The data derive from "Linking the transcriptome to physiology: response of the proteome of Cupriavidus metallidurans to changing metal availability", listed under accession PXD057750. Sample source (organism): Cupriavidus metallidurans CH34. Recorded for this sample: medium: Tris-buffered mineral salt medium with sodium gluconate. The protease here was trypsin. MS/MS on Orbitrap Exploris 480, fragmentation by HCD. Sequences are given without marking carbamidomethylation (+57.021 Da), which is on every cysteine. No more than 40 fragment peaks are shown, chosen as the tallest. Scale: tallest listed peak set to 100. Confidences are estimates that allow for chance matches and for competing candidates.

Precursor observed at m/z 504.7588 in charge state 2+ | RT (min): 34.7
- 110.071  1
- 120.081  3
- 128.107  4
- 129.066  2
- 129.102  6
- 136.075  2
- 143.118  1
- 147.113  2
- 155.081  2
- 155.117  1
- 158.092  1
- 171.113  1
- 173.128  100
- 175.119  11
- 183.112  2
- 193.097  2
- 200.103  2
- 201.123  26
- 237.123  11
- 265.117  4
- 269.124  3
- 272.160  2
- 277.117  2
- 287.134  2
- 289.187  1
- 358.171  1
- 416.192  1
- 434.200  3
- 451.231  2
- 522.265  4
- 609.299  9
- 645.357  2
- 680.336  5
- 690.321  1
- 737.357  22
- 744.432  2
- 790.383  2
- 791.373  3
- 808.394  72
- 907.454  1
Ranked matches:
- TVAGASAFER, probability 0.99
Chemical formula: C43H69N13O15
Calculated monoisotopic mass: 1007.5036 Da
Precursor error: -0.6 ppm
Intensity explained: 85%
Bonds covered: 8 of 9
Protein: Phosphoserine phosphatase (serB, Q1LNM5)
Observed mass: 1007.503 Da
Order not fixed by the main ion series: F8-E9
Peak annotations: y1 at 175.119, y3 at 451.231, y4 at 522.265, y5 at 609.299, y6 at 680.336, y7 at 737.357, y8 at 808.394, y9 at 907.454, b2 at 201.123, b3 at 272.160, y1-NH3 at 158.092, y2-NH3 at 287.134, y3-NH3 at 434.200, y8-H2O at 790.383, y8-NH3 at 791.373, b2-H2O at 183.112, a2 at 173.128, AG internal at 129.066, VA-CO internal at 143.118, VA internal at 171.113, AGA internal at 200.103, FE internal at 277.117, immonium F at 120.081